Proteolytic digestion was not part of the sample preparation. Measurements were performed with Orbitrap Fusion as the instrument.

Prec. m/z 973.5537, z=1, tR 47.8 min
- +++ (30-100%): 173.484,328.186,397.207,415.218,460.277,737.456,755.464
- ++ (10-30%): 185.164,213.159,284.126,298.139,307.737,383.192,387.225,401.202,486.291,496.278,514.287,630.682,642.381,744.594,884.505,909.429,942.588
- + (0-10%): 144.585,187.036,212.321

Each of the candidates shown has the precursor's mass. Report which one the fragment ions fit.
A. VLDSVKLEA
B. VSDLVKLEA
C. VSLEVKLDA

It's A: VLDSVKLEA. b and y ions matched in the spectrum: 8 for A, 6 for B and 1 for C.

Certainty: very high, 99%
Ions assigned:
185.164 → a2
213.159 → b2
328.186 → b3
387.225 → a4
397.207 → b4-H2O
415.218 → b4
460.277 → y4
486.291 → a5
496.278 → b5-H2O
514.287 → b5
642.381 → b6
737.456 → b7-H2O
755.464 → b7
884.505 → b8